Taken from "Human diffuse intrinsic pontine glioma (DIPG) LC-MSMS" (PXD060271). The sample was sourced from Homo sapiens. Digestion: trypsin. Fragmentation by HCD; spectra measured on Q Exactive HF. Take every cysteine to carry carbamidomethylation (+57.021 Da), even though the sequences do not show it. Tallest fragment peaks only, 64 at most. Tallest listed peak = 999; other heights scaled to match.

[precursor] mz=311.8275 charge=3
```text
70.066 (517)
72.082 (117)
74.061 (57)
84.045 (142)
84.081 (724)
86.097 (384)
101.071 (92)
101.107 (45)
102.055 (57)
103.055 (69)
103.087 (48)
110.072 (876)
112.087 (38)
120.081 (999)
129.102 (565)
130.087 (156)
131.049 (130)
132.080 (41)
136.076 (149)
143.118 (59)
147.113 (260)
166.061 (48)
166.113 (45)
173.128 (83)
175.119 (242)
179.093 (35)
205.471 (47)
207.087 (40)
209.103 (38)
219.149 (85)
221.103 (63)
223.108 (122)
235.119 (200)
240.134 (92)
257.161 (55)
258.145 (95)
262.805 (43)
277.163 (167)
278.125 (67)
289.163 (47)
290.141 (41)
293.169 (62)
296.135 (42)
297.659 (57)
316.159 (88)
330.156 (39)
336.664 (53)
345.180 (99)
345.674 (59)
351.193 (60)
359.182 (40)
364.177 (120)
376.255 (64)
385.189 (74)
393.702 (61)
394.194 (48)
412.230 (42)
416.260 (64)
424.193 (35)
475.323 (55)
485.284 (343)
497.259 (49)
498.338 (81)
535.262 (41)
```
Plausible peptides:
1) FPHS(-h2o)AHQK (high, 85%)
Modified residues: dehydration on S4 | Molecular formula: C43H60N14O10 | Intensity explained: 59% | Bond coverage: 5 of 7 | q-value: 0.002 | From protein: Large ribosomal subunit protein eL14 (RPL14, P50914) | Protein positions: 64-71 | Observed mass: 932.461 Da | Residues the ladder does not order: H3-A5
Annotated peaks:
```text
70.066 (517) [immonium P]
72.082 (117) [?]
74.061 (57) [y1^2]
84.045 (142) [immonium Q-17]
84.081 (724) [immonium K-17]
86.097 (384) [?]
101.071 (92) [immonium Q]
101.107 (45) [immonium K]
102.055 (57) [?]
103.055 (69) [?]
103.087 (48) [?]
110.072 (876) [immonium H]
112.087 (38) [?]
120.081 (999) [immonium F]
129.102 (565) [y1-18]
130.087 (156) [y1-17]
131.049 (130) [?]
132.080 (41) [?]
136.076 (149) [?]
143.118 (59) [?]
147.113 (260) [y1]
166.061 (48) [?]
166.113 (45) [?]
173.128 (83) [?]
175.119 (242) [?]
179.093 (35) [?]
205.471 (47) [?]
207.087 (40) [?]
209.103 (38) [?]
219.149 (85) [?]
221.103 (63) [?]
223.108 (122) [?]
235.119 (200) [?]
240.134 (92) [?]
257.161 (55) [y2-18]
258.145 (95) [y2-17]
262.805 (43) [y7^3]
277.163 (167) [?]
278.125 (67) [int HS(-h2o)A]
289.163 (47) [?]
290.141 (41) [?]
293.169 (62) [?]
296.135 (42) [?]
297.659 (57) [?]
316.159 (88) [?]
330.156 (39) [b6^2]
336.664 (53) [y6-17^2]
345.180 (99) [y6^2]
345.674 (59) [?]
351.193 (60) [?]
359.182 (40) [?]
364.177 (120) [b3-18]
376.255 (64) [?]
385.189 (74) [y7-17^2]
393.702 (61) [y7^2]
394.194 (48) [?]
412.230 (42) [y3]
416.260 (64) [?]
424.193 (35) [?]
475.323 (55) [?]
485.284 (343) [?]
497.259 (49) [?]
498.338 (81) [?]
535.262 (41) [y5-17]
```